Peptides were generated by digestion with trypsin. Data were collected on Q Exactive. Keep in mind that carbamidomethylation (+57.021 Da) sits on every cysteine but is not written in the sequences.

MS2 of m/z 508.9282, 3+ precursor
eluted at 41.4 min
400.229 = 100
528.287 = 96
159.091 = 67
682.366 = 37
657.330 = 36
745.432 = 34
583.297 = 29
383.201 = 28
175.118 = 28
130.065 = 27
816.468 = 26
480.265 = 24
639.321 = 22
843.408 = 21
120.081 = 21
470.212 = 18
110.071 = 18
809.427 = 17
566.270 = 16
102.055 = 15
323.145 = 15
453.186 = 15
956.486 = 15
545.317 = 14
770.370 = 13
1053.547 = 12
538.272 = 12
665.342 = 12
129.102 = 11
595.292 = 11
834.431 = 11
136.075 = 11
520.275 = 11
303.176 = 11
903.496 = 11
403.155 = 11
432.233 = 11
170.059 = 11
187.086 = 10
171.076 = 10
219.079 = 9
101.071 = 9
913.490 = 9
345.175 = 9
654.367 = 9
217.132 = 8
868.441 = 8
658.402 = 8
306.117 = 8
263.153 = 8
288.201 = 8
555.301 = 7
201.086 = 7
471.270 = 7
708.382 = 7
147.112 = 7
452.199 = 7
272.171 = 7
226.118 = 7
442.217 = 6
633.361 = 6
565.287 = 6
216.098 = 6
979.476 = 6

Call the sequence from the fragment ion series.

The precursor at m/z 508.9282 with charge 3+ has a neutral mass of 1523.763 Da.

y series (read from the C-terminus; start 19.018, water plus a proton):
y1 175.118: +156.100 = R
y 303.176: +128.058 = maybe Q, or A + G; order not shown
y 400.229: +97.053 = P
y 471.270: +71.041 = A
y 528.287: +57.017 = G
y 657.330: +129.043 = E
y 843.408: +186.078 = W
What is left from the last y ion to MH+: 681.36 = residues not identified by this step

The b-ion series, read from the N-terminus, with a start of 1.007 (one proton):
b 323.145: +322.138 = residues not identified by this step
b 470.212: +147.067 = F
b 583.297: +113.085 = L/I
b 682.366: +99.069 = V
b 868.441: +186.075 = W

Putting the steps together: <gap 322.138>FLVWEGAP<gap 128.058>R. This is not a full sequence. Mass does not tell L from I, so L stands for either.

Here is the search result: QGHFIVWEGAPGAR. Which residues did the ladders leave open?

322.138 Da is QGH, whose residues add up to 322.139.
128.058 Da is GA, whose residues add up to 128.059.
Total: 1523.763 Da calculated, 1523.763 Da from the precursor.

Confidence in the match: 0.99
Explained peaks:
ion	m/z
a1	101.071
imm E	102.055
imm H	110.071
imm F	120.081
imm W	159.091
y1	175.118
internal GAP	226.118
y3	303.176
b3-NH3	306.117
b3	323.145
y4-NH3	383.201
y4	400.229
a4	442.217
b4-H2O	452.199
b4-NH3	453.186
b4	470.212
y5	471.270
y6	528.287
a5	555.301
b5-H2O	565.287
b5-NH3	566.270
b5	583.297
y7-H2O	639.321
a6	654.367
y7	657.330
b6-NH3	665.342
b6	682.366
y8	843.408
b7	868.441
b8-H2O	979.476
Likely interfering peptide: KYEVLSQQPFTLDHAPR, charge 4, m/z 508.02; its peaks: y2 272.171, y4 480.265, b4 520.275, y5 595.292, b5 633.361, y7 809.427, y8 956.486, y9 1053.547